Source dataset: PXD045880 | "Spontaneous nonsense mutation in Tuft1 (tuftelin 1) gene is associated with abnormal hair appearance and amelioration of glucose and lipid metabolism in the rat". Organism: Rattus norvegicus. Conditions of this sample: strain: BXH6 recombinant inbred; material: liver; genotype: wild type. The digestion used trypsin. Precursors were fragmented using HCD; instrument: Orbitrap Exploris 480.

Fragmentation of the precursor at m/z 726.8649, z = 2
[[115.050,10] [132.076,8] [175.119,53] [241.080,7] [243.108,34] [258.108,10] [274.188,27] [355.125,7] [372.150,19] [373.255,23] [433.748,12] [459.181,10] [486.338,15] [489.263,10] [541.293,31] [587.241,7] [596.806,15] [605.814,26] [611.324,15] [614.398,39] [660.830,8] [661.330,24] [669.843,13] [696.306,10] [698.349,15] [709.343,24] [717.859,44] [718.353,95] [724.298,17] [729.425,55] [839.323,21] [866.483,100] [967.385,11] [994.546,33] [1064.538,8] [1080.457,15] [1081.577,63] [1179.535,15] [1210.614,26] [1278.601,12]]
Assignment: GGQESQHDQLVVR (prob. 0.99)
Mods: none
Theoretical neutral mass: 1451.7117 Da
Error: +2.4 ppm
Share of listed intensity explained: 94%
Cleavages seen: 12 of 12
Source protein: Golgi membrane protein 1 (Golm1, A0ABK0M4C4)
Measured neutral mass: 1451.715 Da
Labelled peaks: 115.050 [b2], 175.119 [y1], 243.108 [b3], 258.108 [internal QE], 274.188 [y2], 355.125 [b4-NH3], 372.150 [b4], 373.255 [y3], 433.748 [y7++], 459.181 [b5], 486.338 [y4], 489.263 [y8-NH3++], 541.293 [y9++], 587.241 [b6], 596.806 [y10-H2O++], 605.814 [y10++], 614.398 [y5], 660.830 [y11-H2O++], 661.330 [y11-NH3++], 669.843 [y11++], 696.306 [a7], 698.349 [y12++], 717.859 [precursor-H2O++], 718.353 [precursor-NH3++], 724.298 [b7], 729.425 [y6], 839.323 [b8], 866.483 [y7], 967.385 [b9], 994.546 [y8], 1064.538 [y9-NH3], 1080.457 [b10], 1081.577 [y9], 1179.535 [b11], 1210.614 [y10], 1278.601 [b12]